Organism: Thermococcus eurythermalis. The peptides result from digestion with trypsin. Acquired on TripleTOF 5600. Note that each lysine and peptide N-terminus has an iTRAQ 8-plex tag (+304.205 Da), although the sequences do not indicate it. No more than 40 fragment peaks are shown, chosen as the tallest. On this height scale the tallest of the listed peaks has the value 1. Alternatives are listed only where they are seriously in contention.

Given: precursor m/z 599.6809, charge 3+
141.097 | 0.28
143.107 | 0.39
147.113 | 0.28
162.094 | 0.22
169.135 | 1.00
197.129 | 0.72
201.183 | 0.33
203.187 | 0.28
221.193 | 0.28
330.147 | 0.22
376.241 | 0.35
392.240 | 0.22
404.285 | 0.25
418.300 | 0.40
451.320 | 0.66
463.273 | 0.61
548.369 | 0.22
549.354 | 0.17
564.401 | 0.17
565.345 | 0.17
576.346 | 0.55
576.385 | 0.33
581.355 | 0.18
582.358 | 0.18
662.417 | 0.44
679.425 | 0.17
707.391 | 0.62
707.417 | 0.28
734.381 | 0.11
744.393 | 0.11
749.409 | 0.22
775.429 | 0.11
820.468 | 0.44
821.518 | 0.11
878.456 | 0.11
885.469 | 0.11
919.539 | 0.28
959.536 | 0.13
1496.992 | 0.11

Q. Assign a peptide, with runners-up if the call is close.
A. SALMIVESPNK 0.99

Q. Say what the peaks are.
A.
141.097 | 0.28 [unassigned]
143.107 | 0.39 [unassigned]
147.113 | 0.28 [unassigned]
162.094 | 0.22 [unassigned]
169.135 | 1.00 [unassigned]
197.129 | 0.72 [unassigned]
201.183 | 0.33 [unassigned]
203.187 | 0.28 [unassigned]
221.193 | 0.28 [unassigned]
330.147 | 0.22 [unassigned]
376.241 | 0.35 [unassigned]
392.240 | 0.22 [b1]
404.285 | 0.25 [unassigned]
418.300 | 0.40 [unassigned]
451.320 | 0.66 [y1]
463.273 | 0.61 [b2]
548.369 | 0.22 [a3]
549.354 | 0.17 [unassigned]
564.401 | 0.17 [unassigned]
565.345 | 0.17 [y2]
576.346 | 0.55 [unassigned]
576.385 | 0.33 [b3]
581.355 | 0.18 [unassigned]
582.358 | 0.18 [unassigned]
662.417 | 0.44 [y3]
679.425 | 0.17 [unassigned]
707.391 | 0.62 [unassigned]
707.417 | 0.28 [b4]
734.381 | 0.11 [unassigned]
744.393 | 0.11 [unassigned]
749.409 | 0.22 [y4]
775.429 | 0.11 [unassigned]
820.468 | 0.44 [b5]
821.518 | 0.11 [unassigned]
878.456 | 0.11 [y5]
885.469 | 0.11 [unassigned]
919.539 | 0.28 [b6]
959.536 | 0.13 [y6-H2O]
1496.992 | 0.11 [unassigned]

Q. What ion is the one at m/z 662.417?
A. mz=662.417; ion=y3; description=the last 3 residues (PNK), charge 1+

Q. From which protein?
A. Reverse gyrase (rgy, A0A097QUC2), residues 642 to 652.